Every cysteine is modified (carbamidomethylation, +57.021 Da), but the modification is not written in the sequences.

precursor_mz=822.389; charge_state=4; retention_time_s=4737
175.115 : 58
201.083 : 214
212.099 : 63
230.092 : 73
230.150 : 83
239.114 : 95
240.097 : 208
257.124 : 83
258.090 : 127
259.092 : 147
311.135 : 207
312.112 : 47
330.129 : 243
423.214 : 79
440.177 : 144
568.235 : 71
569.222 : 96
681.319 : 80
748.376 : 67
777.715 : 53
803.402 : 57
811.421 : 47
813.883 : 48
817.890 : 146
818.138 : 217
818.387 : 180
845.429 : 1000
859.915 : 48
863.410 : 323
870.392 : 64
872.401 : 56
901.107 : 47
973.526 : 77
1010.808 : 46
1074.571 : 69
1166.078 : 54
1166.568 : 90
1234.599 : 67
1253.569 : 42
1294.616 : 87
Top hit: QQAEEIPCPFRPDTPNATCTKPGGVCSIR
Match probability: 0.90
Modifications: only the fixed ones
Share of listed intensity explained: 83%
Cleavages seen: 10 of 28
Source protein: Restriction endonuclease type II NotI domain-containing protein (SPO1048, Q5LUK6)
Species: Ruegeria pomeroyi
Observed mass: 3285.527 Da
Peaks accounted for:
748.376 → y7
845.429 → y8
423.214 → y8 2+
973.526 → y9
1074.571 → y10
1234.599 → y11
859.915 → y16 2+
1166.078 → y21 2+
777.715 → y21 3+
1294.616 → y23 2+
863.410 → y23 3+
901.107 → y24 3+
1010.808 → y27 3+
257.124 → b2
239.114 → b2-H2O
240.097 → b2-NH3
311.135 → b3-NH3
440.177 → b4-NH3
568.235 → b5-H2O
569.222 → b5-NH3
681.319 → b6-H2O
817.890 → p-H2O 4+
818.138 → p-NH3 4+
230.150 → internal TK
258.090 → internal PC
259.092 → internal EE
330.129 → internal AEE
818.387 → p-NH3 4+ isotope

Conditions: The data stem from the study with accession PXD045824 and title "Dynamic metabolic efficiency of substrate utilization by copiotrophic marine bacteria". Species in the dataset: Alteromonas macleodii and Ruegeria pomeroyi DSS-3. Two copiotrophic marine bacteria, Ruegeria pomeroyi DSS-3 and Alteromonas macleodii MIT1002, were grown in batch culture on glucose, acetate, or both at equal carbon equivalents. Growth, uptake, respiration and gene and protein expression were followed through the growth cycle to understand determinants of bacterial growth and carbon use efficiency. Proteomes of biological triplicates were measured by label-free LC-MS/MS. Experimental condition: strain: DSS-3; material: cells; medium: glucose + acetate. Cleavage enzyme: trypsin. For these measurements the instrument was Orbitrap Fusion.